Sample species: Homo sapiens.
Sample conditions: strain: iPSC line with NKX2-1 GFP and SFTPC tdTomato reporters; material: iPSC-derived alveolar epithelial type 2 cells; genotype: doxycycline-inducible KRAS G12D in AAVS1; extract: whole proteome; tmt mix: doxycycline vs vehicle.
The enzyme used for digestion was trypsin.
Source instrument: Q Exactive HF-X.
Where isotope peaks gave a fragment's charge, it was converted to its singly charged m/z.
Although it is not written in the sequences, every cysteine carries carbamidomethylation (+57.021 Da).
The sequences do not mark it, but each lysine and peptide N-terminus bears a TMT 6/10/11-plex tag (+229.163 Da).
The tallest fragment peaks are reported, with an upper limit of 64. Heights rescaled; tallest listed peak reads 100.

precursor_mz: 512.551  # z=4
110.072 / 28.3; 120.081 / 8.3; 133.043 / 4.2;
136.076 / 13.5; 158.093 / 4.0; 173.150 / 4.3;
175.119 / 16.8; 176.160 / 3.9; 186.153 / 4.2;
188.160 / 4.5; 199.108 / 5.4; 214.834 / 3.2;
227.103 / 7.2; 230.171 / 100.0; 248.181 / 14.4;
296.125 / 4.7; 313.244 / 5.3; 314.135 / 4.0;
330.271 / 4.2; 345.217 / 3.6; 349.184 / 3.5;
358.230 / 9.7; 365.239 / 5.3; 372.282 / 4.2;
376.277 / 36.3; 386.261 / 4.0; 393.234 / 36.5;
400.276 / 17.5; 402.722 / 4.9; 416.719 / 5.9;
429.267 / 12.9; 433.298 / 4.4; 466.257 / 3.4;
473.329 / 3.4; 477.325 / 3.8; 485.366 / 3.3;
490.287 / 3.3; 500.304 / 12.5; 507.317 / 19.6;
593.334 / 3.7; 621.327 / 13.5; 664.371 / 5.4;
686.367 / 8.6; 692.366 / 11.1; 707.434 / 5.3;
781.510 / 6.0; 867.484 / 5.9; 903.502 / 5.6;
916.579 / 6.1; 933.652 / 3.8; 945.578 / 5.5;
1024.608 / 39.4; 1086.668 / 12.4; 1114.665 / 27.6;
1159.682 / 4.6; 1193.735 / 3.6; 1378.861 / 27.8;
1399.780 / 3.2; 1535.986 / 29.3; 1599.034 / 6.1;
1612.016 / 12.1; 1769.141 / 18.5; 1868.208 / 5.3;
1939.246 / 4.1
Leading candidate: QAAADAKPESLMK
ID confidence: very high
Formula: C81[13C]12H158N19[15N]3O26S
Calculated mass: 2046.1752 Da
Share of listed intensity explained: 35%
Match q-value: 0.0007
Protein's organism: Homo sapiens
Observed mass: 2046.175 Da
Labelled peaks: 230.171 is intact tag, 376.277 is y1, 1114.665 is b7, 507.317 is y2, 429.267 is b2, 500.304 is b3, 1086.668 is a7, 358.230 is b1, 686.367 is b5, 707.434 is y4, 345.217 is y4-H2O++, 490.287 is y2-NH3